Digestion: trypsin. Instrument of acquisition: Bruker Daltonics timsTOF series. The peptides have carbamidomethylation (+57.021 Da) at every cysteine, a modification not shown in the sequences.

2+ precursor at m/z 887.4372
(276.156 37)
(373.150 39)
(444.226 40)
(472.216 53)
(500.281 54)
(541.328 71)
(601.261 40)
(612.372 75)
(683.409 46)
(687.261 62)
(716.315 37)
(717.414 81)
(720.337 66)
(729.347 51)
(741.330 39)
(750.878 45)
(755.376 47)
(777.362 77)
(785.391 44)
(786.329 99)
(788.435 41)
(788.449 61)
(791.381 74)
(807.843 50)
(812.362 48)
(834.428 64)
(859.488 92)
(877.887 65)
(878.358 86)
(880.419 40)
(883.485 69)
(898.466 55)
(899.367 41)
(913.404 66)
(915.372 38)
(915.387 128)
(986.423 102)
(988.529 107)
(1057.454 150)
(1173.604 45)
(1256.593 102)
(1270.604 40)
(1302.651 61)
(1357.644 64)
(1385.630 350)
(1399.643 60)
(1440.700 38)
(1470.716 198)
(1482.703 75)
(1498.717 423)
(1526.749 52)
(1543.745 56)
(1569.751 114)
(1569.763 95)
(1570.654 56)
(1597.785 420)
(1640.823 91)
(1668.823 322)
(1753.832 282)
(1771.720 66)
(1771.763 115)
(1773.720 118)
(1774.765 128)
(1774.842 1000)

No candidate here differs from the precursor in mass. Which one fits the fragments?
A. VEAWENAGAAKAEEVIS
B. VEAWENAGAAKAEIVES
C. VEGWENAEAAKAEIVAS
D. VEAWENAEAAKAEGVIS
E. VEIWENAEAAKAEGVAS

(C)

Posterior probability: 99%
What each peak is: y3 276.156, internal-EGW 373.150, a4 444.226, b4 472.216, b5 601.261, y7 717.414, y8 788.449, y9 859.488, b8 915.387, b9 986.423, y10 988.529, b10 1057.454, y12 1173.604, b12 1256.593, y13 1302.651, a13 1357.644, b13 1385.630, y14-18 1470.716, b14 1498.717, b15 1597.785, a16 1640.823, b16 1668.823